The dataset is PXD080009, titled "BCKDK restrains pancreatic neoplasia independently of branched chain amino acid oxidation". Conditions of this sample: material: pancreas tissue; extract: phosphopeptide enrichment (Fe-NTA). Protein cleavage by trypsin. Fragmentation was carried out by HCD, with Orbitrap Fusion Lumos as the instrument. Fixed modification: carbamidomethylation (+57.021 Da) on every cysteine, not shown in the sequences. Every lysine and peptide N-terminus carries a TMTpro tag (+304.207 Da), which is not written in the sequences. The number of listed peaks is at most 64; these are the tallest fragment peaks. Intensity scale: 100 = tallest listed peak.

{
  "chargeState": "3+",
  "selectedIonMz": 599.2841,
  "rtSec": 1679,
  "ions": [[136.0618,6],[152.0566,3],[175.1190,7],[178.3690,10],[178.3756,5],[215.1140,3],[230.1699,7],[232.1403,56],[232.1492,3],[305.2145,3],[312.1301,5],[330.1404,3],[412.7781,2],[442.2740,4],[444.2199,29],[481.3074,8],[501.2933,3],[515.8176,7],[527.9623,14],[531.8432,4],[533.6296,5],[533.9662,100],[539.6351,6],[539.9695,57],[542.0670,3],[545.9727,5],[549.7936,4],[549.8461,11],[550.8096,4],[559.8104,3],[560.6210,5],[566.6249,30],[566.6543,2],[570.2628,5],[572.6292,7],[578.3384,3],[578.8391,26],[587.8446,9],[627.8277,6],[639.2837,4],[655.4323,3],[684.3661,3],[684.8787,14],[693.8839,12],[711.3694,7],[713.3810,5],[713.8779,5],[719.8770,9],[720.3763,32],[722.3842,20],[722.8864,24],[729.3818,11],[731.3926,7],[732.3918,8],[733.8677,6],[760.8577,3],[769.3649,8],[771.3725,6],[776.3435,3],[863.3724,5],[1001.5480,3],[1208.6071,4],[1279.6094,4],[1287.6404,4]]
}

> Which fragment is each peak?
175.1190,y1 +R
232.1403,y2 +G
444.2199,y4 +PD
412.7781,b2^2 +KS
481.3074,b3^2 +H
215.1140,y2-17
330.1404,y3-17
570.2628,y6-98
515.8176,b4-98^2
627.8277,b6-98^2
733.8677,b8-98^2
566.6249,p-98^3
305.2145,tag ion

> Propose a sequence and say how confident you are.
KSHS[Phospho]GS[Phospho]PDGR (confidence 0.99)

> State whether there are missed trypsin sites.
The peptide has 1, after K1.

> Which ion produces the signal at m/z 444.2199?
It is y4 at m/z 444.2199: the last 4 residues (PDGR), charge 1+.